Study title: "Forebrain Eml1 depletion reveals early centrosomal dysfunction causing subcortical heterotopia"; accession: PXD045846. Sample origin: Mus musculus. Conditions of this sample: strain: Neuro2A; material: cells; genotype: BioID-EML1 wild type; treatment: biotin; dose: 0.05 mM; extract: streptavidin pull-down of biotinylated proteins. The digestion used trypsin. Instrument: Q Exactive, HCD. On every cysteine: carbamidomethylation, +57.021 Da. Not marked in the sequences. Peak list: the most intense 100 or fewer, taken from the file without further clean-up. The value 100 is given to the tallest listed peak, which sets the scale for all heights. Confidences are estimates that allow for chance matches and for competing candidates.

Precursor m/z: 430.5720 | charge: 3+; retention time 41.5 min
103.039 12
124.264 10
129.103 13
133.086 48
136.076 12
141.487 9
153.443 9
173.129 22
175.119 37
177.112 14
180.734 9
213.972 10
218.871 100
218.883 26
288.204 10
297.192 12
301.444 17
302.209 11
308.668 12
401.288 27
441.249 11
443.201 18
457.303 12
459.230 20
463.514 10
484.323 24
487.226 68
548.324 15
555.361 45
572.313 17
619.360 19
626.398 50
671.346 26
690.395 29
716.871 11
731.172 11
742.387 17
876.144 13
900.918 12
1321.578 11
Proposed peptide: DRNTLAAM(+15.99)LIR [high]
Mods: oxidation on M8
Mass error: +1.6 ppm
Intensity explained: 45%
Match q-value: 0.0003
Protein match: Bifunctional ligase/repressor BirA (birA, P06709)
Position in protein: 234-244
Taxon: Escherichia coli
Measured neutral mass: 1288.694 Da
Termini: one end was not made by the enzyme
Peak labels: y1 at 175.119, y2 at 288.204, y3 at 401.288, a4 at 459.230, y4-CH4SO at 484.323, b4 at 487.226, y4 at 548.324, y5-CH4SO at 555.361, y5 at 619.360, y6-CH4SO at 626.398, b6 at 671.346, y6 at 690.395, b7 at 742.387